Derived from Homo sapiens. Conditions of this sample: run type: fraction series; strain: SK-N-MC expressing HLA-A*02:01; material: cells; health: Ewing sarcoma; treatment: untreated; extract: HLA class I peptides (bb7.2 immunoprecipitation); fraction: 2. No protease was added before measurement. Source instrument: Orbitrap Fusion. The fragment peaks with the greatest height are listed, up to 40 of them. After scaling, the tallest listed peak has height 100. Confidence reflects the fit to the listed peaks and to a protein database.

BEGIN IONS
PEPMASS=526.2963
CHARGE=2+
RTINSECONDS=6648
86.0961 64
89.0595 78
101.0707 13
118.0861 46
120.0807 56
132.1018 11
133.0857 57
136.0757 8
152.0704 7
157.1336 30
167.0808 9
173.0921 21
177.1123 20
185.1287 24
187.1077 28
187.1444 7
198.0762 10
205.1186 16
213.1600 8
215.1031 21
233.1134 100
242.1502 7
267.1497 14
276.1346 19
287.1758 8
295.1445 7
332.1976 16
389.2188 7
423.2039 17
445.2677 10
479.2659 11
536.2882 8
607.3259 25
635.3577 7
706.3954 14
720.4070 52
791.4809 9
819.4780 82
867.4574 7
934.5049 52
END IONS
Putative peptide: ALFFQLVDV [firm]
Elemental formula: C52H78N10O13
Error: +2.9 ppm
Intensity explained: 70%
Cleavages seen: 7 of 8
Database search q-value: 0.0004
Measured neutral mass: 1050.578 Da
Order not fixed by the main ion series: A1-L2
Fragment assignments:
86.0961: immonium L/I
101.0707: immonium Q
118.0861: y1
120.0807: immonium F
157.1336: a2
185.1287: b2
213.1600: int LV
215.1031: y2-H2O
233.1134: y2
242.1502: int QL
267.1497: int FF-CO
276.1346: int FQ
295.1445: int FF
332.1976: b3
389.2188: int FQL
423.2039: int FFQ
445.2677: y4
479.2659: b4
536.2882: int LFFQ
607.3259: b5
720.4070: b6
791.4809: a7
819.4780: b7
867.4574: y7
934.5049: b8